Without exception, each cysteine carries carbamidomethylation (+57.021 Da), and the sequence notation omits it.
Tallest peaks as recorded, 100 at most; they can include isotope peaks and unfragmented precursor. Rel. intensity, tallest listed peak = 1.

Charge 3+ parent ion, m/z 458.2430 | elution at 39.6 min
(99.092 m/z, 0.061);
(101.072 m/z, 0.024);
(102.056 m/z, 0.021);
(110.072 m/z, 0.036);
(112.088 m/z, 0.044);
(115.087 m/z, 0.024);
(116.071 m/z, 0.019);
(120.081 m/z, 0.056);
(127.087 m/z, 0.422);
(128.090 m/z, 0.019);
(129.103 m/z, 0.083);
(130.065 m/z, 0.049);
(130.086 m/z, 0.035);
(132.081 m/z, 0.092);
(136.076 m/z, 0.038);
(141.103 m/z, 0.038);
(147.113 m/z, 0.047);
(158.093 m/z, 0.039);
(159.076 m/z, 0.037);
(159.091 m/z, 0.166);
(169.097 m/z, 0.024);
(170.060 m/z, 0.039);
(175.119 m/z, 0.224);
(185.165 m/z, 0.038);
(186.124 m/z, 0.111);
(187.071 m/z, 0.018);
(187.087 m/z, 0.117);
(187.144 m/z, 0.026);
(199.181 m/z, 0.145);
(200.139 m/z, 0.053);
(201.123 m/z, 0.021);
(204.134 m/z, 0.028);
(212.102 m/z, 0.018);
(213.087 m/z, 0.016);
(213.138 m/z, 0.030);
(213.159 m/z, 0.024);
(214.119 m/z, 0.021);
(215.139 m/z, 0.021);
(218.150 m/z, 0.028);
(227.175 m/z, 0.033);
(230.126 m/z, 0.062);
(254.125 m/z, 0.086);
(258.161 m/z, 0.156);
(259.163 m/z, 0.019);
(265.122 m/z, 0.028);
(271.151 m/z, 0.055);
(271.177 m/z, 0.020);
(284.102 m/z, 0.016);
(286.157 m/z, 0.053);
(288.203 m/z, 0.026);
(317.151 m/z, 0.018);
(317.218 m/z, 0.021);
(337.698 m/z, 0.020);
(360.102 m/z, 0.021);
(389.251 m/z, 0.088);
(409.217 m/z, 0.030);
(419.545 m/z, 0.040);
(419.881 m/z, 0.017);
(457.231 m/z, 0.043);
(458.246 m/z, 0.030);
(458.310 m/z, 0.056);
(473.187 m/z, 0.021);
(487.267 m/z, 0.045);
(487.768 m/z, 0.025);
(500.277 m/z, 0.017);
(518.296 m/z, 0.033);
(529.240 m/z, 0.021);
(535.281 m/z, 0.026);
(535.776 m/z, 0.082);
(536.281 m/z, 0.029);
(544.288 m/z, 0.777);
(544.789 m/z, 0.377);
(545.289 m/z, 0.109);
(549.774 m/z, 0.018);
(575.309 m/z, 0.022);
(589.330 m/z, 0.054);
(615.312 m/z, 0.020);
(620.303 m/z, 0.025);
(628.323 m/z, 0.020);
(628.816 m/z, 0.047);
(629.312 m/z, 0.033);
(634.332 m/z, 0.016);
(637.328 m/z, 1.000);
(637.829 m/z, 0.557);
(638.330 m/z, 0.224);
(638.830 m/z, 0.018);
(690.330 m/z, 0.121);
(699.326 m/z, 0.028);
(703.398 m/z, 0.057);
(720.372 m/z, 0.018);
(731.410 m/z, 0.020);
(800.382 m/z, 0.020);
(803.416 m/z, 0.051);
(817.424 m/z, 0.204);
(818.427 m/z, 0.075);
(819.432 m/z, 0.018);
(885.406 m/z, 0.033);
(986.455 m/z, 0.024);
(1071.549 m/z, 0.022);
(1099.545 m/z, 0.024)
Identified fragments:
175.119	y1
288.203	y2
389.251	y3
518.296	y4
589.330	y5
720.372	y6
817.424	y7
409.217	y7^2
487.267	y8^2
544.288	y9^2
637.328	y10^2
286.157	b2
158.093	y1-17
271.177	y2-17
186.124	y3-18^2
535.281	y9-18^2
535.776	y9-17^2
628.323	y10-18^2
628.816	y10-17^2
258.161	a2
458.246	p^3
187.144	int. TL-28
215.139	int. TL
271.151	int. NR
457.231	int. WNR
102.056	Imm-E
112.088	Imm-R-17
159.091	Imm-W
259.163	a2 isotope
487.768	y8^2 isotope
536.281	y9-17^2 isotope
544.789	y9^2 isotope
545.289	y9^2 2nd isotope
629.312	y10-17^2 isotope
637.829	y10^2 isotope
638.330	y10^2 2nd isotope
638.830	y10^2 3rd isotope
818.427	y7 isotope
819.432	y7 2nd isotope
Candidate sequences:
- VWNRPMAETLR	0.99
Precursor mass error: -0.7 ppm | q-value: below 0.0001 | Precursor neutral mass: 1371.707 Da

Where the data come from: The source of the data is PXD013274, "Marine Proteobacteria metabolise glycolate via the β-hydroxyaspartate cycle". The material is from Paracoccus denitrificans PD1222. Recorded for this sample: strain: PD1222; material: cells; time: mid-exponential phase; extract: SDS lysate, tryptic peptides (SP3). The peptides come from proteins digested with trypsin. Instrument = Q Exactive.